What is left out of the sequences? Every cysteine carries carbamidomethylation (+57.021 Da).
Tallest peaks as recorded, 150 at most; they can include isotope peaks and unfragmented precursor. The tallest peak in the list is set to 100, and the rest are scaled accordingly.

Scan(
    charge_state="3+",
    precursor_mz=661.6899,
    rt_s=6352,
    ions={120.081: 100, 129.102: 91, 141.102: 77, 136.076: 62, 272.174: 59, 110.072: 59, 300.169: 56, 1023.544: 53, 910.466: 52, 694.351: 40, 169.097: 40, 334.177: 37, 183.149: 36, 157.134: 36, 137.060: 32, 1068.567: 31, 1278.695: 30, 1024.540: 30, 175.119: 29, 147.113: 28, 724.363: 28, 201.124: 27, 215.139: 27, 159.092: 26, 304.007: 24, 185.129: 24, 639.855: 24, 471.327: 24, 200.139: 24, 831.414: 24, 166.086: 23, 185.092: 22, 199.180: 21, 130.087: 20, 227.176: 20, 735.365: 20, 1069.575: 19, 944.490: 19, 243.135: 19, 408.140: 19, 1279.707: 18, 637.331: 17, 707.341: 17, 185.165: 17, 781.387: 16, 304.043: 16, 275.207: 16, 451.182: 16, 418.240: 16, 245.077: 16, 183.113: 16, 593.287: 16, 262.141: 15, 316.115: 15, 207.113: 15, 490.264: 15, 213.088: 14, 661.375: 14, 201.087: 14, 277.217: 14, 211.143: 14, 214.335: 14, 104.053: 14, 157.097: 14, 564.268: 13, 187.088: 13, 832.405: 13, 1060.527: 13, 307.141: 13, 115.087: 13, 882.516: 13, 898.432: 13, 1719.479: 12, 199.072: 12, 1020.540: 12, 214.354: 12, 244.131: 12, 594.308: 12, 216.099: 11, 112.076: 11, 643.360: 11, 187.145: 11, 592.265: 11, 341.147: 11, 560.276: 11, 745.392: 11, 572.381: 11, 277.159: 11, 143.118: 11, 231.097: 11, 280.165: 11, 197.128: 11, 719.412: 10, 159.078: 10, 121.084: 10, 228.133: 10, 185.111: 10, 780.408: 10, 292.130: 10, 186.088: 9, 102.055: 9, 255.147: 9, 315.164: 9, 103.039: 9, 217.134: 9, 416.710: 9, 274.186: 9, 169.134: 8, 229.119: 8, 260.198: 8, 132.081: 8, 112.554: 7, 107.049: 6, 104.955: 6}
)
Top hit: IAEDYIPLDAYFTPVKK
Confidence: near certain
Not ruled out: nothing close
Elemental formula: C95H143N19O27; Calculated monoisotopic mass: 1982.0401 Da; Mass error: +3.9 ppm; Explained intensity: 30%; Cleavages seen: 9 of 16; Taxon: Helicobacter cinaedi; Measured neutral mass: 1982.048 Da
Peaks accounted for:
m/z 147.113: y1
m/z 275.207: y2
m/z 471.327: y4
m/z 572.381: y5
m/z 882.516: y7
m/z 1068.567: y9
m/z 1278.695: y11
m/z 639.855: y11(2+)
m/z 185.129: b2
m/z 592.265: b5
m/z 129.102: y1-H2O
m/z 130.087: y1-NH3
m/z 910.466: b16-NH3(2+)
m/z 157.134: a2
m/z 564.268: a5
m/z 316.115: internal-AED
m/z 408.140: internal-EDY
m/z 707.341: internal-PLDAYF
m/z 102.055: imm E
m/z 120.081: imm F
m/z 136.076: imm Y
m/z 121.084: imm F+i
m/z 1069.575: y9+i
m/z 1279.707: y11+i

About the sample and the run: Organism: Helicobacter cinaedi CCUG 18818 = ATCC BAA-847. Recorded for this sample: strain: ATCC BAA-847. For digestion, trypsin was used. Instrument for these spectra: Q Exactive HF.